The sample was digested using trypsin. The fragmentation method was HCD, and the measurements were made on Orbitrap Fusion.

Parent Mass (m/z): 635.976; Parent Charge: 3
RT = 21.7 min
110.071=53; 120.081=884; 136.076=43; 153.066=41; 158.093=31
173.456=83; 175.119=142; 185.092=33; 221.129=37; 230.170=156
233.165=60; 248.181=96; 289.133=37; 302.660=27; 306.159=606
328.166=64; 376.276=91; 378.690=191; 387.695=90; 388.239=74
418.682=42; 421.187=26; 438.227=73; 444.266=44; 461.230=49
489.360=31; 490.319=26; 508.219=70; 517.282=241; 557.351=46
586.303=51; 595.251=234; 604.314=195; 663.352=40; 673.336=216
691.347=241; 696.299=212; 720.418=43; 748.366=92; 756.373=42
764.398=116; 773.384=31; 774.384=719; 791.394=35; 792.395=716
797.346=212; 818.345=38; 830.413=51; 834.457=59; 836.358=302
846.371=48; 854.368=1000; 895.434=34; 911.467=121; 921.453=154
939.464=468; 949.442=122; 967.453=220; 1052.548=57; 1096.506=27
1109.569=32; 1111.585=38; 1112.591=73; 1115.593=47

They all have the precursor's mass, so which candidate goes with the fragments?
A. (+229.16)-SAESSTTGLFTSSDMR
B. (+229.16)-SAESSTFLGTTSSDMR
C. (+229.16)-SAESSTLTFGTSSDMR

(+229.16)-SAESSTFLGTTSSDMR, listed as B.

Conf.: very strong, 99%
Annotated peaks: 120.081 [immonium F]; 158.093 [y1-NH3+]; 175.119 [y1+]; 230.170 [whole tag]; 289.133 [y2-NH3+]; 306.159 [y2+]; 388.239 [b2+]; 418.682 [y8-H2O++]; 421.187 [y3+]; 508.219 [y4+]; 517.282 [b3+]; 586.303 [b4-H2O+]; 595.251 [y5+]; 604.314 [b4+]; 663.352 [a5+]; 673.336 [b5-H2O+]; 691.347 [b5+]; 696.299 [y6+]; 764.398 [a6+]; 774.384 [b6-H2O+]; 792.395 [b6+]; 797.346 [y7+]; 836.358 [y8-H2O+]; 854.368 [y8+]; 911.467 [a7+]; 921.453 [b7-H2O+]; 939.464 [b7+]; 949.442 [y9-H2O+]; 967.453 [y9+]; 1052.548 [b8+]; 1096.506 [y10-H2O+]; 1109.569 [b9+]
Further peaks fit a co-eluting peptide: (+229.16)-VDLYNPEGQQDQDR (3+), giving 444.266 [b2+]; 557.351 [b3+]; 720.418 [b4+]; 834.457 [b5+]; 846.371 [y7+]